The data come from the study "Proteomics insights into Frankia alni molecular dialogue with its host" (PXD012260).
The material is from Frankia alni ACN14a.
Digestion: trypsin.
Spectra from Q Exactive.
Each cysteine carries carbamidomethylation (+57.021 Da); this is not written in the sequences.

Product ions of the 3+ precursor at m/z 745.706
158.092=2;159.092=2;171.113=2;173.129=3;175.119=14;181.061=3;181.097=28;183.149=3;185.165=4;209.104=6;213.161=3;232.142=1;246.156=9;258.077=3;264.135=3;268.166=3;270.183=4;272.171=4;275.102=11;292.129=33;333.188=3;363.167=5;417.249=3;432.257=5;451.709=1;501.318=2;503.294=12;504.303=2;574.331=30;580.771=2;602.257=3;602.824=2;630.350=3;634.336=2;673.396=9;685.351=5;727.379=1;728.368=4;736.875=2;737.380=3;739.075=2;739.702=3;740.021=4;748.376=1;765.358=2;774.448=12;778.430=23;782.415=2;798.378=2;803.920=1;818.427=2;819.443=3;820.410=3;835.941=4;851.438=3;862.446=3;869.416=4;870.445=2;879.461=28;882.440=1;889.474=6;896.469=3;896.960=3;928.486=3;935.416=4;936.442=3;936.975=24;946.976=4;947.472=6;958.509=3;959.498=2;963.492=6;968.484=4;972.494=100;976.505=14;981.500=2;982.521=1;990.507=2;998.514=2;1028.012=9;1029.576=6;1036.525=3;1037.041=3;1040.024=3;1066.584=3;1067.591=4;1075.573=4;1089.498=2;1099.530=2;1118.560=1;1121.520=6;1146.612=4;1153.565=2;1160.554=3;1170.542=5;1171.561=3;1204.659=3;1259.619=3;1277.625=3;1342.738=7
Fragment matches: {"y1": 175.119, "y2": 232.142, "y3": 333.188, "y4": 432.257, "y5": 503.294, "y6": 574.331, "y7": 673.396, "y8": 774.448, "y9": 889.474, "y10": 976.505, "y11": 1075.573, "y12": 1146.612, "y14": 1342.738, "y16(2+)": 778.430, "y17(2+)": 835.941, "y18(2+)": 879.461, "y19(2+)": 936.975, "y20(2+)": 972.494, "y21(2+)": 1036.525, "b2": 292.129, "b3": 363.167, "b10": 1089.498, "b11(2+)": 580.771, "y1-NH3": 158.092, "y20-H2O(2+)": 963.492, "y21-NH3(2+)": 1028.012, "b2-NH3": 275.102, "a2": 264.135, "precursor-H2O(3+)": 739.702, "int(VA)": 171.113, "int(PVA)": 268.166, "int(VAV)": 270.183}
Shortlist:
1. YQADSDGRPVAVSDTVAAVTGR (prob. 0.99)
Modified residues: none | Elemental formula: C93H151N29O35 | Theoretical neutral mass: 2234.0927 Da | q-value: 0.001 | Source protein: Hydroxylase (FRAAL4824, Q0RGC3) | Protein positions: 239-260 | Organism: Frankia alni | Measured neutral mass: 2234.096 Da | Stretches of unproven order: G7-R8, P9-V10